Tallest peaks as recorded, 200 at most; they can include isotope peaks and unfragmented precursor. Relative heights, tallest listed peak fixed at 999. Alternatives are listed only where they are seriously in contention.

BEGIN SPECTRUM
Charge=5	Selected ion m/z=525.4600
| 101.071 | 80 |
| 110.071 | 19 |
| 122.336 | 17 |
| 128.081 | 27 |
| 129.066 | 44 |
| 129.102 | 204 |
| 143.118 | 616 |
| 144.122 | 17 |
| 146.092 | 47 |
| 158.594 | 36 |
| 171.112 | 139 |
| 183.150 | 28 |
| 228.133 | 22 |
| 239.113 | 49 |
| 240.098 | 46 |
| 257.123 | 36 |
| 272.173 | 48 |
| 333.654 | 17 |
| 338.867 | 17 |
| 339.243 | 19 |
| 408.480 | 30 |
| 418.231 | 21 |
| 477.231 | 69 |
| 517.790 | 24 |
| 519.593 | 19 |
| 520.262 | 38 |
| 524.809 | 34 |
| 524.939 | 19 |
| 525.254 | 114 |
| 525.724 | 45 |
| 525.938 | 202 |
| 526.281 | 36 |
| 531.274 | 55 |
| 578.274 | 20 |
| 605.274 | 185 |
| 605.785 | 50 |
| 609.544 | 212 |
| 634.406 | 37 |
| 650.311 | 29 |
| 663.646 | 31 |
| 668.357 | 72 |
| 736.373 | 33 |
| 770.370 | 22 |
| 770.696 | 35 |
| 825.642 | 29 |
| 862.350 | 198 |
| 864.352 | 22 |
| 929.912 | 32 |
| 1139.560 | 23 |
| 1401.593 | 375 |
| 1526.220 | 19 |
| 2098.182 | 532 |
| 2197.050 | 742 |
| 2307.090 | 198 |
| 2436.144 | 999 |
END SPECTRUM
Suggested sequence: AVQQPIKAEEKPGRNDPC[Carbamidomethyl]PC[Carbamidomethyl]GSGK
Estimated probability: 90%
Elemental formula: C108H179N35O37S2
Error: -0.2 ppm
Explained intensity: 64%
Bond coverage: 6 of 23
Observed mass: 2622.264 Da
Fragment annotation: 605.27 y6 | 862.35 y8 | 1401.59 y13 | 929.91 y17^2 | 2197.05 y20 | 171.11 b2 | 129.10 y1-H2O | 2307.09 y21-H2O | 2436.14 y22-NH3 | 143.12 a2 | 228.13 int. VQ | 257.12 int. QQ | 668.36 int. PIKAEE | 101.07 imm(Q) | 144.12 a2 M+1

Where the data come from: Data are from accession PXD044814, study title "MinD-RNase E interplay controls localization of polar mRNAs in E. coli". Sample from Escherichia coli. The peptides come from proteins digested with trypsin. The peptides were measured on Q Exactive Plus. Peaks come from MaxQuant's processed lists, in which most multiply charged fragments are given as 1+.